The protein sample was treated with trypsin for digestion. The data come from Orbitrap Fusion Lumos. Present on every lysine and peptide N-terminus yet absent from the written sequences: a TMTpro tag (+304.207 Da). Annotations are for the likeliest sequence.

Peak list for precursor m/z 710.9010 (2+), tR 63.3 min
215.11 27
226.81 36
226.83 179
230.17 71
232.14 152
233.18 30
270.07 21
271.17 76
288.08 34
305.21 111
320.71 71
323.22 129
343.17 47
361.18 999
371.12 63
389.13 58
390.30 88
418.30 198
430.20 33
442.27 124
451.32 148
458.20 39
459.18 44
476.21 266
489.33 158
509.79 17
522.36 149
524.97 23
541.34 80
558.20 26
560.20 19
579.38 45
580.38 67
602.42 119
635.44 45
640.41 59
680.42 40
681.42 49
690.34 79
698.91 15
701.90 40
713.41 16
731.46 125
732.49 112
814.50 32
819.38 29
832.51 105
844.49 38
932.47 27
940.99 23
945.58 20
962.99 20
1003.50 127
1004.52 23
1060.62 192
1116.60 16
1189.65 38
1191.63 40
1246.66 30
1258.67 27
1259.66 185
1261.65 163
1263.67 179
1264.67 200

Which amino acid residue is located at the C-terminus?
That is arginine (R).

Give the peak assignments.
232.14 = y2, 361.18 = y3, 476.21 = y4, 690.34 = y6, 819.38 = y7, 932.47 = y8, 1003.50 = y9, 418.30 = b1, 489.33 = b2, 602.42 = b3, 731.46 = b4, 832.51 = b5, 945.58 = b6, 1060.62 = b7, 1189.65 = b8, 215.11 = y2-NH3, 343.17 = y3-H2O, 458.20 = y4-H2O, 459.18 = y4-NH3, 814.50 = b5-H2O, 390.30 = a1, 701.90 = parent-H2O++, 305.21 = tag ion

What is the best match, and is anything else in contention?
IAIETLN(+0.98)EGR (99%)

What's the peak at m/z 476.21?
Assignment for m/z 476.21: y4, i.e. the last 4 residues (NEGR), charge 1+.

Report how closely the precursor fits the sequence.
The calculated m/z equals 710.9020; accordingly, the error equals -1.4 ppm.

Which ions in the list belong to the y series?
y2, y3, y4, y6, y7, y8 and y9.